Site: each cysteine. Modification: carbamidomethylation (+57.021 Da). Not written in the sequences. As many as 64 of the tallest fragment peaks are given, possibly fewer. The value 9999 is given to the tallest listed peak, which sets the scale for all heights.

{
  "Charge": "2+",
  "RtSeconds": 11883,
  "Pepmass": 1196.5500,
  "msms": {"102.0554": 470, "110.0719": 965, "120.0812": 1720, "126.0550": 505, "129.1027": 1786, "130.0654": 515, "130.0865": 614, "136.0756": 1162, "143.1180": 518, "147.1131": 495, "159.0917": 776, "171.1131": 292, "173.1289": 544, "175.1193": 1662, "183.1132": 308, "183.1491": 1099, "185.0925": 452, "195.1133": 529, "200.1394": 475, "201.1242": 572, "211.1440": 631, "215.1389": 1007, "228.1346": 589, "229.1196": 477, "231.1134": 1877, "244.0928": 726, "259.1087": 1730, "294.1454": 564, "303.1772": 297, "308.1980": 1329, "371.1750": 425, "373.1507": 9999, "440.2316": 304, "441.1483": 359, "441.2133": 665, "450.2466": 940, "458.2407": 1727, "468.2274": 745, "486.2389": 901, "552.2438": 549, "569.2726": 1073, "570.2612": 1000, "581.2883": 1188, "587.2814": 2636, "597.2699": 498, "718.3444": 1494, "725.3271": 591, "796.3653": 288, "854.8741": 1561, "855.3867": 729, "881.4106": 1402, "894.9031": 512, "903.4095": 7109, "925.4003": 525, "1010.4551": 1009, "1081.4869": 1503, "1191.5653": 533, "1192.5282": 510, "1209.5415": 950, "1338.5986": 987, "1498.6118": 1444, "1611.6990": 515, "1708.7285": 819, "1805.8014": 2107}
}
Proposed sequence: (-17.03)-QFNLTPPICEQAEYHMFQR (prob. 0.99)
Theoretical neutral mass: 2391.0776 Da | Error: +3.3 ppm | Species: Homo sapiens | Observed mass: 2391.085 Da
Peak labels:
| m/z | ion |
|---|---|
| 373.15 | b3 |
| 903.41 | y14^2 |
| 587.28 | b5 |
| 1805.80 | y14 |
| 231.11 | a2 |
| 259.11 | b2 |
| 458.24 | a4 |
| 120.08 | imm(F) |
| 175.12 | y1 |
| 854.87 | y13^2 |
| 1081.49 | y8 |
| 718.34 | y5 |
| 1498.61 | y11 |
| 881.41 | y6 |
| 308.20 | internal PPI |
| 581.29 | y4 |
| 136.08 | imm(Y) |
| 183.15 | internal PI-28 |
| 569.27 | b5-18 |
| 1010.46 | y7 |
| 215.14 | internal LT |
| 570.26 | b5-17 |
| 1338.60 | y10 |
| 110.07 | imm(H) |
| 1209.54 | y9 |
| 450.25 | y3 |
| 486.24 | b4 |
| 1708.73 | y13 |
| 468.23 | b4-18 |
| 211.14 | internal PI |
| 725.33 | internal PPICEQ |
| 228.13 | internal NL |
| 195.11 | internal PP |
| 1611.70 | y12 |
| 894.90 | y14-17^2 |
| 1192.53 | y9-17 |
| 597.27 | internal PPICE |
| 200.14 | internal NL-28 |
| 102.06 | imm(E) |
| 371.18 | internal PIC |
| 303.18 | y2 |

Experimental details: Sample from Homo sapiens. For digestion, trypsin was used. Fragment ions were generated by HCD.